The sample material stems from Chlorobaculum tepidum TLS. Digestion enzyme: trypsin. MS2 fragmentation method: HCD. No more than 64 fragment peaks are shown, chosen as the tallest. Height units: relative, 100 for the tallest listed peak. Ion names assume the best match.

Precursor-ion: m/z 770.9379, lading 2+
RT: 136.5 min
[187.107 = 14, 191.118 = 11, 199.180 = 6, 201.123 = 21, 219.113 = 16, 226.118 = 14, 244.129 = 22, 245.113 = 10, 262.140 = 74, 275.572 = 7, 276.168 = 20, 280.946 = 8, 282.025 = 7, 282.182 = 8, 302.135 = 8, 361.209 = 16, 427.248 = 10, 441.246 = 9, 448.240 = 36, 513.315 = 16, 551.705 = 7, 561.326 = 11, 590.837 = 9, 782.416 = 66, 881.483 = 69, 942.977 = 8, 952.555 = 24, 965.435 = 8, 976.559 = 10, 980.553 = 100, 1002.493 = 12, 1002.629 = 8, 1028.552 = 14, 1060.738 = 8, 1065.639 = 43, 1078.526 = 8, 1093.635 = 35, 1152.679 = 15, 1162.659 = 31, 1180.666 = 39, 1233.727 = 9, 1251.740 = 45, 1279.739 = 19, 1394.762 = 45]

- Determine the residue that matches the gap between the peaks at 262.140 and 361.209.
  The distance between the peaks is 99.069, which fits the residue mass of valine (V), 99.068.

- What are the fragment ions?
  - b2, 187.107
- internal IS, 201.123
- b3-H2O, 226.118
- b3, 244.129
- y2-NH3, 245.113
- y2, 262.140
- internal SVD, 302.135
- y3, 361.209
- b9++, 441.246
- y4, 448.240
- b5, 513.315
- y5, 561.326
- b12++, 590.837
- b8, 782.416
- b9, 881.483
- a10, 952.555
- b10, 980.553
- a11, 1065.639
- b11, 1093.635
- a12, 1152.679
- b12-H2O, 1162.659
- b12, 1180.666
- a13, 1251.740
- b13, 1279.739
- b14, 1394.762

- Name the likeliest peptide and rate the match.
  SVGLRPGDVVISVDK (99%)

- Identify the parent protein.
  Serine protease (CT1447, Q8KCH4), residues 452 to 466.

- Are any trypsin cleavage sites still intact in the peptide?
  Zero missed sites.

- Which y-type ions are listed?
  y2, y3, y4 and y5.